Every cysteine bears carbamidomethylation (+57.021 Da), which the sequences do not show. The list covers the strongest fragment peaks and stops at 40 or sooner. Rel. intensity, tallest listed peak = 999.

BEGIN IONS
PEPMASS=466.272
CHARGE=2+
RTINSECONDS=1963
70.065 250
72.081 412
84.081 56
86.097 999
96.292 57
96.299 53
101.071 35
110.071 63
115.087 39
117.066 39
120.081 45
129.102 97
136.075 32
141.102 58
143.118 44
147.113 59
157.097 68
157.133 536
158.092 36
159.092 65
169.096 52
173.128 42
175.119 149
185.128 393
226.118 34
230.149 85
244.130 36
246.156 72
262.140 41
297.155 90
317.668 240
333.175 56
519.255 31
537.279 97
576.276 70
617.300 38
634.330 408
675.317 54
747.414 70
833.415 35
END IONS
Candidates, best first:
1) AILPAQYR, probability 99%
Formula: C43H70N12O11; Calculated monoisotopic mass: 930.5287 Da; Bond coverage: 4 of 7; Protein's organism: Escherichia coli; Neutral mass: 930.529 Da
Peak annotations:
86.097  imm. L/I
157.133  a2
634.330  y5
185.128  b2
70.065  imm. P
317.668  y5++
175.119  y1
537.279  y4
297.155  int PAQ
747.414  y6
141.102  int PA-CO
169.096  int PA
617.300  y5-NH3
158.092  y1-NH3
101.071  imm. Q
136.075  imm. Y

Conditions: The sample comes from Escherichia coli. Protein digestion was performed with trypsin. Spectra were acquired by HCD fragmentation; the instrument was Q Exactive.